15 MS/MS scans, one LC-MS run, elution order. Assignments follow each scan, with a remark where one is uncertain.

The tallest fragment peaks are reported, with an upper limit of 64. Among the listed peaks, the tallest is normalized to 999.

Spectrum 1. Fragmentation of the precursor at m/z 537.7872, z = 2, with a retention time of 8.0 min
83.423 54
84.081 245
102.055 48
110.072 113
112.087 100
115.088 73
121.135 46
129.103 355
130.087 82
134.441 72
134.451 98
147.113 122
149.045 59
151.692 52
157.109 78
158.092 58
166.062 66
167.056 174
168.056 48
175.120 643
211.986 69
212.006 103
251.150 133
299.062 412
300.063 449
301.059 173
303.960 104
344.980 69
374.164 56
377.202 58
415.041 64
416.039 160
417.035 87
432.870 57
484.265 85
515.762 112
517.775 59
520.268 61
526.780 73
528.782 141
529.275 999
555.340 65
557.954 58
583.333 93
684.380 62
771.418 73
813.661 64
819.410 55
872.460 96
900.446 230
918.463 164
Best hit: RVNNVTSER (prob. 0.99)
Explained peaks: y1 175.120 | y7 819.410 | y8 918.463 | b4 484.265 | b5 583.333 | b6 684.380 | b7 771.418 | b8 900.446 | y1-H2O 157.109 | y1-NH3 158.092 | y3-NH3 374.164 | b7-H2O++ 377.202 | a5 555.340 | a8 872.460 | prec-H2O++ 528.782 | prec-NH3++ 529.275 | E immonium 102.055 | R-NH3 immonium 112.087

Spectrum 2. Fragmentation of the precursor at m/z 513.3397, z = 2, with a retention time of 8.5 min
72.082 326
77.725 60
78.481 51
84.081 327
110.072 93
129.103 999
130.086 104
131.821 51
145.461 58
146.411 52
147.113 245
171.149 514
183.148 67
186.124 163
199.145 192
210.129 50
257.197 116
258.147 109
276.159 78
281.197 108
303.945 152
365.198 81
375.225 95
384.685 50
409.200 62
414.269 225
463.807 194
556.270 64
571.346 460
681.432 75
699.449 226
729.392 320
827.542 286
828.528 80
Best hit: VVKKPVVEK (prob. 0.99)
Explained peaks: y1 147.113 | y2 276.159 | y3 375.225 | y5 571.346 | y6 699.449 | y7 827.542 | y7++ 414.269 | y8++ 463.807 | b2 199.145 | y1-H2O 129.103 | y1-NH3 130.086 | y2-H2O 258.147 | y6-H2O 681.432 | a2 171.149 | int(KK) 257.197 | V immonium 72.082 | K-NH3 immonium 84.081

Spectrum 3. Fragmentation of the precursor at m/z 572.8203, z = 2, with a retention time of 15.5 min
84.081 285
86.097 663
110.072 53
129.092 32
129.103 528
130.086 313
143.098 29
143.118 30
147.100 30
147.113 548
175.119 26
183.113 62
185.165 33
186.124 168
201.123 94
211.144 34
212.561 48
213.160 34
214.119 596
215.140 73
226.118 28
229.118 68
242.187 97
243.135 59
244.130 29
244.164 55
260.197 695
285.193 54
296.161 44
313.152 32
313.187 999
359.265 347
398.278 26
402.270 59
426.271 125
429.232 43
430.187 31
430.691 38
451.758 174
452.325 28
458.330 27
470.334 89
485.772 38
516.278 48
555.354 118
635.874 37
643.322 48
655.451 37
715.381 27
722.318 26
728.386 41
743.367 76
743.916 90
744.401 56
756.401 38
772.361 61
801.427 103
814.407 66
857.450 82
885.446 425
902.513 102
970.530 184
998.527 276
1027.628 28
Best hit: IEGTRGEAALK (prob. 0.99)
Explained peaks: y1 147.113 | y2 260.197 | y4 402.270 | y9 902.513 | y9++ 451.758 | y10++ 516.278 | b2 243.135 | b7 743.367 | b8 814.407 | b9 885.446 | b10 998.527 | y1-H2O 129.103 | y1-NH3 130.086 | y2-H2O 242.187 | a2 215.140 | a9 857.450 | a10 970.530 | K-NH3 immonium 84.081 | L/I immonium 86.097

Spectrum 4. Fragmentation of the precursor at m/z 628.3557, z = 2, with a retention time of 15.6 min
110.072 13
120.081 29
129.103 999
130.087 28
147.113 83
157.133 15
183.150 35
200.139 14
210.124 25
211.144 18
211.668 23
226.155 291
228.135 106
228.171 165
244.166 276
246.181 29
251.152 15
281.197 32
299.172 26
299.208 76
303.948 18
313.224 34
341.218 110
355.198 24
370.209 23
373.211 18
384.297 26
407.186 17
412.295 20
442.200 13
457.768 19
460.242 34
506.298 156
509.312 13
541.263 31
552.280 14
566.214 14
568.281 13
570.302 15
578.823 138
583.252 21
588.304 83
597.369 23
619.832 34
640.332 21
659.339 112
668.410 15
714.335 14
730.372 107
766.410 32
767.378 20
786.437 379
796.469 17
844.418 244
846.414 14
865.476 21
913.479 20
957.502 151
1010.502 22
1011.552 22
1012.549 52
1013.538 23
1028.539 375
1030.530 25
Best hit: VKAINAAGASEPK (prob. 0.99)
Explained peaks: y1 147.113 | y2 244.166 | y3 373.211 | y4 460.242 | y6 588.304 | y7 659.339 | y8 730.372 | y9 844.418 | y10 957.502 | y11 1028.539 | y12++ 578.823 | b2 228.171 | b3 299.208 | b4 412.295 | b6 597.369 | b7 668.410 | b9 796.469 | b11 1012.549 | y1-H2O 129.103 | y1-NH3 130.087 | y2-H2O 226.155 | y3-H2O 355.198 | y12-NH3++ 570.302 | b2-NH3 211.144 | b3-H2O 281.197 | b5-NH3 509.312 | a4 384.297 | int(KA) 200.139 | int(IN) 228.135 | int(AIN) 299.172 | int(KAI) 313.224 | int(AINA) 370.209

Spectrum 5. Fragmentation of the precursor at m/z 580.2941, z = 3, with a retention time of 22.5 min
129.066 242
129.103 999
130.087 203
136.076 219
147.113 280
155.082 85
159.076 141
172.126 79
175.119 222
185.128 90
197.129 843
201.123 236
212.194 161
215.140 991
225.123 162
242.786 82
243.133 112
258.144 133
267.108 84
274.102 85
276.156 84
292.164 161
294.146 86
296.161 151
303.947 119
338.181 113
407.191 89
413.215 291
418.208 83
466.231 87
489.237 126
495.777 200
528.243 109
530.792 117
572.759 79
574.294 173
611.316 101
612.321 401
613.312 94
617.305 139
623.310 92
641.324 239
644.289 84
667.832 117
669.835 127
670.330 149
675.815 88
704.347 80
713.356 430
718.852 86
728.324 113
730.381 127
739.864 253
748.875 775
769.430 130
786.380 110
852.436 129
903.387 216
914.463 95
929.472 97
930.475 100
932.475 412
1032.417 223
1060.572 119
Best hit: EIASDYKYKLDHEK (prob. 0.99)
Explained peaks: y1 147.113 | y2 276.156 | y3 413.215 | y4 528.243 | y5 641.324 | y6 769.430 | y7 932.475 | y8 1060.572 | y8++ 530.792 | y9++ 612.321 | y10++ 669.835 | y11++ 713.356 | y12++ 748.875 | b2 243.133 | y1-H2O 129.103 | y1-NH3 130.087 | y2-H2O 258.144 | y5-H2O 623.310 | y7-H2O 914.463 | y11-H2O++ 704.347 | y12-H2O++ 739.864 | b2-H2O 225.123 | b3-H2O 296.161 | a2 215.140 | prec-H2O+++ 574.294 | int(AS) 159.076 | int(IA) 185.128 | int(HE) 267.108 | int(ASD) 274.102 | int(YK) 292.164 | int(DYK) 407.191 | Y immonium 136.076

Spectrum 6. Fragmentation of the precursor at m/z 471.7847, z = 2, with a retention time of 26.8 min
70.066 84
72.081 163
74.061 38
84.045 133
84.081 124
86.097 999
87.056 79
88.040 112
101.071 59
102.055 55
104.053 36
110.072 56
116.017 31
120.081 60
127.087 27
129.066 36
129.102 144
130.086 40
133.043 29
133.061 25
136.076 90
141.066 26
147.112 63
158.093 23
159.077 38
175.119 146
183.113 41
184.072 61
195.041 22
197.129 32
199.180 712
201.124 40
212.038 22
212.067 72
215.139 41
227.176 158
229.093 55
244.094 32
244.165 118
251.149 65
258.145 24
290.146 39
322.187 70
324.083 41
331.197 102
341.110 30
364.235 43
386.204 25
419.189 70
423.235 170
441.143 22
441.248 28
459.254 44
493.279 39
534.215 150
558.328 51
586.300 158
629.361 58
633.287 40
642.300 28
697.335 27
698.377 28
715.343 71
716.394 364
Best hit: LISAVQSPK (prob. 0.99)
Explained peaks: y1 147.112 | y2 244.165 | y3 331.197 | y4 459.254 | y5 558.328 | y6 629.361 | y7 716.394 | b2 227.176 | y1-H2O 129.102 | y1-NH3 130.086 | y4-H2O 441.248 | y7-H2O 698.377 | a2 199.180 | int(SA-H2O) 141.066 | int(SA) 159.077 | int(IS-H2O) 183.113 | int(IS) 201.124 | int(SAV) 258.145 | int(SAVQ) 386.204 | P immonium 70.066 | V immonium 72.081 | Q-NH3 immonium 84.045 | K-NH3 immonium 84.081 | L/I immonium 86.097 | Q immonium 101.071

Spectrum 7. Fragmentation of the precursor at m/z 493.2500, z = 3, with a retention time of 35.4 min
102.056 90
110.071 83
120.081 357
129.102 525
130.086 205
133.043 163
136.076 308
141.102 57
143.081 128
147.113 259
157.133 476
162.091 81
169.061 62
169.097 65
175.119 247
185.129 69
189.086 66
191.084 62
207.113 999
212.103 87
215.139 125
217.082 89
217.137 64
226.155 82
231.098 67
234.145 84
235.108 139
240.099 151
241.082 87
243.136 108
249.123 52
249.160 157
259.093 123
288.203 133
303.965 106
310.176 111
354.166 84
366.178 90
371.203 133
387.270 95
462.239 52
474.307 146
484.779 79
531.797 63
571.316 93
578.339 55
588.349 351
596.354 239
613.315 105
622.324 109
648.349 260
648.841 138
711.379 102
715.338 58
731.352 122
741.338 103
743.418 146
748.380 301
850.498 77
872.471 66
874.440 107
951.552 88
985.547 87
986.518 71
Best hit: SFEELEFPKHSK (prob. 0.99)
Explained peaks: y1 147.113 | y2 234.145 | y3 371.203 | y5 596.354 | y6 743.418 | y7 872.471 | y8 985.547 | y10++ 622.324 | b2 235.108 | y1-H2O 129.102 | y1-NH3 130.086 | y5-H2O 578.339 | y10-H2O++ 613.315 | a2 207.113 | E immonium 102.056 | H immonium 110.071 | F immonium 120.081

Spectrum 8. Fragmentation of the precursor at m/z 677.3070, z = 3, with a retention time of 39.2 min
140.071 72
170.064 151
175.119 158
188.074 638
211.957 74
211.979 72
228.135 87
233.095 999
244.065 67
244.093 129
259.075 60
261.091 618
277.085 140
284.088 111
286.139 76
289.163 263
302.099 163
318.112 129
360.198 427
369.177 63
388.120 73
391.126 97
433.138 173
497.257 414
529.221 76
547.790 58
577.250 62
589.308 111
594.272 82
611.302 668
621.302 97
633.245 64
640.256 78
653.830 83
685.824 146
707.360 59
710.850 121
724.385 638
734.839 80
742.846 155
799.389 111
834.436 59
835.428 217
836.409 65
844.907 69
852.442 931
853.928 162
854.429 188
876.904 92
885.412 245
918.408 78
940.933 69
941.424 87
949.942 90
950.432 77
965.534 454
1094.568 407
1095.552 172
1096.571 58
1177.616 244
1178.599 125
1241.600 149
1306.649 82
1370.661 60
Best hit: MEGDLNEM(ox)EIQLNHANR (prob. 0.99)
Explained peaks: y1 175.119 | y2 289.163 | y3 360.198 | y4 497.257 | y5 611.302 | y6 724.385 | y7 852.442 | y8 965.534 | y9 1094.568 | y9++ 547.790 | y10 1241.600 | y10++ 621.302 | y11 1370.661 | y11++ 685.824 | y12++ 742.846 | y13++ 799.389 | y15++ 885.412 | y16++ 949.942 | b2 261.091 | b3 318.112 | b4 433.138 | y5-NH3 594.272 | y6-NH3 707.360 | y7-NH3 835.428 | y10-CH4SO++ 589.308 | y11-CH4SO 1306.649 | y11-CH4SO++ 653.830 | y12-CH4SO++ 710.850 | y15-NH3++ 876.904 | y16-H2O++ 940.933 | y16-NH3++ 941.424 | a2 233.095 | int(LN) 228.135 | int(NE) 244.093 | int(EM(ox)-H2O) 259.075 | int(EM(ox)) 277.085 | int(EGD-H2O) 284.088 | int(GDL) 286.139 | int(EGD) 302.099 | int(NEM(ox)) 391.126

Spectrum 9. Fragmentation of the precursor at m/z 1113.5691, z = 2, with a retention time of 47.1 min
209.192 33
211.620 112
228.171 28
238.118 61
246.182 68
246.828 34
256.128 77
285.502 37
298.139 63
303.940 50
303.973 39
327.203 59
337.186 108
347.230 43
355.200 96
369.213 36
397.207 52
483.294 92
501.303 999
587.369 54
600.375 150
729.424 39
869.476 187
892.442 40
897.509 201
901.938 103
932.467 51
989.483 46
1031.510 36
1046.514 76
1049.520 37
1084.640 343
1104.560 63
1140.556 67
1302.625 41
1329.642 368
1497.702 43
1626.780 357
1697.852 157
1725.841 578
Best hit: FRVLAC(cam)NAGGPGEPAEVPGTVK (prob. 0.90)
Explained peaks: y2 246.182 | y3 347.230 | y5 501.303 | y6 600.375 | y7 729.424 | y9 897.509 | b5 587.369 | b8 932.467 | b9 989.483 | b10 1046.514 | b13 1329.642 | b16 1626.780 | b17 1725.841 | y2-H2O 228.171 | y5-H2O 483.294 | b21-H2O++ 1031.510 | a17 1697.852 | prec-H2O++ 1104.560 | int(PGT-H2O) 238.118 | int(PGT) 256.128 | int(EPA) 298.139 | int(VPGT) 355.200 | int(PAEV) 397.207

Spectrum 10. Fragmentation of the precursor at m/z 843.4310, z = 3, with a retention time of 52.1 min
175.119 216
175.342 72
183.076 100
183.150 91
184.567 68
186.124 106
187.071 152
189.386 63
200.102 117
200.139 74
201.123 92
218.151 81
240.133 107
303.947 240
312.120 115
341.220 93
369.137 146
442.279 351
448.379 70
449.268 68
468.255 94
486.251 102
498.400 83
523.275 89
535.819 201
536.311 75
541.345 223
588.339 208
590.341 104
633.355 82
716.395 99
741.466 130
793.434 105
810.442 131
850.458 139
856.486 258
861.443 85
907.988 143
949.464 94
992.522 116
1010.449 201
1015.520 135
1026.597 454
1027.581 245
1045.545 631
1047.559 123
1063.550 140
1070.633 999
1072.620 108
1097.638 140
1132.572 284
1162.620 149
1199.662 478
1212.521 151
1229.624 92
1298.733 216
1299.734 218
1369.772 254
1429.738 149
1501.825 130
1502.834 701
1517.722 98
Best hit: QAEGLSENGAAMAVEPTQIQLSKR (prob. 0.90)
Explained peaks: y1 175.119 | y9 1070.633 | y9++ 535.819 | y10 1199.662 | y11 1298.733 | y12 1369.772 | y16++ 850.458 | y19++ 1015.520 | b2 200.102 | y20-NH3++ 1063.550 | b2-NH3 183.076 | b3-NH3 312.120 | b4-NH3 369.137 | b11-H2O 1010.449 | b13-H2O 1212.521 | y11 M+1 1299.734

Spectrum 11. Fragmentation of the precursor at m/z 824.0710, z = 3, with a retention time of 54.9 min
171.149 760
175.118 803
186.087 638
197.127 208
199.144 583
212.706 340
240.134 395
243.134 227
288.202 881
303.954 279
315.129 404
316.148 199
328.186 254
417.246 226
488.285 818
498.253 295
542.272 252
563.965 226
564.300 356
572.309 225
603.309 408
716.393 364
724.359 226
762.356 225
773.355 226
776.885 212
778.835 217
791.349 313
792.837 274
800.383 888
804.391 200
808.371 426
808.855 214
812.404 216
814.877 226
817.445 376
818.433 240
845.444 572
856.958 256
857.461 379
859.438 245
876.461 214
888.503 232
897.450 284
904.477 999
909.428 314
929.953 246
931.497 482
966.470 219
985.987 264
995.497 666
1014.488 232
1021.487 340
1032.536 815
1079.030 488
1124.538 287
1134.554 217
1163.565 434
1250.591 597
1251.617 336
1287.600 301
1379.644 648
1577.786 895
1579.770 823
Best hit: NAENAIEALKEYEPEM(ox)GKVYR (prob. 0.90)
Explained peaks: y1 175.118 | y8 995.497 | y8++ 498.253 | y9 1124.538 | y10 1287.600 | y16++ 985.987 | b2 186.087 | b3 315.129 | y8-CH4SO 931.497 | b9-NH3 909.428

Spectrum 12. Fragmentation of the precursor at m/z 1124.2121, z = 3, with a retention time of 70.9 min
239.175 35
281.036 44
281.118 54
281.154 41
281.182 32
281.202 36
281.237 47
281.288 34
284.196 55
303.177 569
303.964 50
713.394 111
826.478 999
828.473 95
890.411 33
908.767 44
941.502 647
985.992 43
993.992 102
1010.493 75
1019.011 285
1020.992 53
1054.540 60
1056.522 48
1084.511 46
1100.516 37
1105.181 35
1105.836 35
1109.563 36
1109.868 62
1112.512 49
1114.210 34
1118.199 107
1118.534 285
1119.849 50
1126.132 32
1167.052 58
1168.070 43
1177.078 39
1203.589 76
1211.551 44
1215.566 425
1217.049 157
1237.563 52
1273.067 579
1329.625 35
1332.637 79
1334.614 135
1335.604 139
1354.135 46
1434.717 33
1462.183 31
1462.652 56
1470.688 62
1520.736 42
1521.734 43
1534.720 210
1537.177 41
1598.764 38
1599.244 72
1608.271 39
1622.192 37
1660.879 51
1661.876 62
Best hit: IGIFSENEEVTDRAYTGREFDDLPLAEQR (prob. 0.90)
Explained peaks: y2 303.177 | y6 713.394 | y7 826.478 | y8 941.502 | y9 1056.522 | y10 1203.589 | y11 1332.637 | y17++ 1019.011 | y25++ 1470.688 | b3 284.196 | b8 890.411 | b10 1118.534 | b12 1334.614 | b19++ 1084.511 | b21++ 1215.566 | b22++ 1273.067 | b23++ 1329.625 | b27++ 1534.720 | b28++ 1598.764 | y17-NH3++ 1010.493 | y20-NH3++ 1168.070 | y23-NH3++ 1354.135 | y25-NH3++ 1462.183 | b10-H2O 1100.516 | prec-H2O+++ 1118.199

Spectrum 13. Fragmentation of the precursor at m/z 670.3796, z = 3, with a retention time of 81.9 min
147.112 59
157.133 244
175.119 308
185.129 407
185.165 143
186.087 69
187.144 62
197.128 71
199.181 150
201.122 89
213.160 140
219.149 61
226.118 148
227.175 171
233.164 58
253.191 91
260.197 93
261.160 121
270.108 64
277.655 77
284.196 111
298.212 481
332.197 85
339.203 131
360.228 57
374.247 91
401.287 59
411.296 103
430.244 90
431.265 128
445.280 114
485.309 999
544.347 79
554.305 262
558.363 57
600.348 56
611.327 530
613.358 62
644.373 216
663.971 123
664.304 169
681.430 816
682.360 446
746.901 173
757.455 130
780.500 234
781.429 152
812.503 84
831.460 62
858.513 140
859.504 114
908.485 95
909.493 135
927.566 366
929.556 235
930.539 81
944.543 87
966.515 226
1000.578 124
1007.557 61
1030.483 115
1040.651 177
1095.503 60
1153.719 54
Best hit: VLAFLSLAEVGQVAGPGPQR (prob. 0.99)
Explained peaks: y1 175.119 | y5 554.305 | y5++ 277.655 | y6 611.327 | y7 682.360 | y8 781.429 | y9 909.493 | y10 966.515 | b2 213.160 | b3 284.196 | b4 431.265 | b5 544.347 | b9 944.543 | a2 185.165 | int(AGP) 226.118 | int(LAF) 332.197 | int(LAFL) 445.280

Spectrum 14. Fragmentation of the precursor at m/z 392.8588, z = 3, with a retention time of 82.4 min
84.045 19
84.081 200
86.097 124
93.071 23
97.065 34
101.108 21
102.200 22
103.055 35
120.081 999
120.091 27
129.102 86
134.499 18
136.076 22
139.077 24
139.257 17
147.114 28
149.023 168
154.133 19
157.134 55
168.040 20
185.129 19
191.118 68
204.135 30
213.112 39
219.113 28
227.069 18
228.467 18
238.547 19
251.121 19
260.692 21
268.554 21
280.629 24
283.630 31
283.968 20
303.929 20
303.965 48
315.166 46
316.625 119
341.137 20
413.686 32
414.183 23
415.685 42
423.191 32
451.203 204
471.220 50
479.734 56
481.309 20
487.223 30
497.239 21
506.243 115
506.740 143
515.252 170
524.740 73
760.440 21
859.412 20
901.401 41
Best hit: KFESM(ox)YVEK (prob. 0.40)
Explained peaks: y1 147.114 | y8++ 524.740 | b7 901.401 | b7++ 451.203 | y1-H2O 129.102 | a1 101.108 | E-H2O immonium 84.045 | K-NH3 immonium 84.081 | F immonium 120.081 | Y immonium 136.076

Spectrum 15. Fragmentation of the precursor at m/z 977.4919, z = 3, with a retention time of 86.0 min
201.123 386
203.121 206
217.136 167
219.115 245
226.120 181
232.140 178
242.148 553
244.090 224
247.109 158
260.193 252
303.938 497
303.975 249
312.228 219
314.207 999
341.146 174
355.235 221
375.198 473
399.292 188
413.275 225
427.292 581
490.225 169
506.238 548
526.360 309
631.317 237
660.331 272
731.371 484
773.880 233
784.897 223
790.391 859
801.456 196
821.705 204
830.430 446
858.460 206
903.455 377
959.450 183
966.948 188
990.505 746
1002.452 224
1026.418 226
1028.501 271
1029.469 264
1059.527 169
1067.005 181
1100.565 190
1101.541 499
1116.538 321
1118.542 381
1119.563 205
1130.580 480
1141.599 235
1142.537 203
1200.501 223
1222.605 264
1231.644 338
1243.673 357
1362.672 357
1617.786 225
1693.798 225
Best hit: SLLIVQM(ox)GPQEENLMIQSIGNIMNNK (prob. 0.90)
Explained peaks: y3 375.198 | y4 506.238 | y7 790.391 | y9 990.505 | y11 1231.644 | y12 1362.672 | b2 201.123 | b3 314.207 | b4 427.292 | b5 526.360 | b7 801.456 | y10-H2O 1100.565 | y10-NH3 1101.541 | y18-NH3++ 1028.501 | int(PQ) 226.120 | int(IQ) 242.148 | int(EN) 244.090

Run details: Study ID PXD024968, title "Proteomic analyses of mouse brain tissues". Sampled organism(s): Mus musculus. Protease: trypsin. Mass spectrometer: Q Exactive HF. Fragmentation method: HCD.